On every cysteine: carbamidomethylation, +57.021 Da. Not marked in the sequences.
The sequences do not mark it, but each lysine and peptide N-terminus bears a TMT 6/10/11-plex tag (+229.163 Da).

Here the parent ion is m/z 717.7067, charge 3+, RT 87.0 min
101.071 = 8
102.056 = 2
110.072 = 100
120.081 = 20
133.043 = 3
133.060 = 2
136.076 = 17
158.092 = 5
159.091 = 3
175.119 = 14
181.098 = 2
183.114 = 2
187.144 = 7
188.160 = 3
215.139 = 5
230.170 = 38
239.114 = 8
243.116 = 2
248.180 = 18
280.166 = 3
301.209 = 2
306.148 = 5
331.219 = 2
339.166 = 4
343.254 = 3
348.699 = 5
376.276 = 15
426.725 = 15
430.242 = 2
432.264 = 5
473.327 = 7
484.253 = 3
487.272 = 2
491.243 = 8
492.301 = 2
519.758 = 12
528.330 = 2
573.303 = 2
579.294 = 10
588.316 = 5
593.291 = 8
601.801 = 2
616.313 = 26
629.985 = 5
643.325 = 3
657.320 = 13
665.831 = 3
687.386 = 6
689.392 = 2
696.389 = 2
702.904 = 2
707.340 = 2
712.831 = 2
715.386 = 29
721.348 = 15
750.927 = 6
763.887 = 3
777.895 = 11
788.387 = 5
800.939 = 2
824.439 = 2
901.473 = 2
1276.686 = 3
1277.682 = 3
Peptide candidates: {"AEGEVHEGFQQLLHTLN": "almost certain"}
PTMs: only the fixed ones
Molecular formula: C92[13C]4H148N25[15N]O30
Calculated monoisotopic mass: 2150.0959 Da
Matched intensity: 66%
Backbone bonds with an ion: 14 of 16
Protein match: Serpin domain-containing protein (SERPINA4, A0ABI7Y024)
Position in protein: 179-195
Observed mass: 2150.098 Da
Peak labels: imm. Q = 101.071, imm. E = 102.056, imm. H = 110.072, imm. F = 120.081, y1 = 133.060, internal TL-CO = 187.144, internal TL = 215.139, whole tag = 230.170, internal HT = 239.114, b1 = 301.209, b6²⁺ = 426.725, b2 = 430.242, y4 = 484.253, b3 = 487.272, b7²⁺ = 491.243, b8²⁺ = 519.758, a4 = 588.316, b9²⁺ = 593.291, b4 = 616.313, b10²⁺ = 657.320, a5 = 687.386, b11-NH3²⁺ = 712.831, b5 = 715.386, b11²⁺ = 721.348, b12²⁺ = 777.895

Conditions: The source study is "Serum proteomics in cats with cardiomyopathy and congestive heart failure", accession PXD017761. The sample analysed here came from Felis catus. Sample conditions: material: serum. Protease used: trypsin. Acquisition was done on Q Exactive.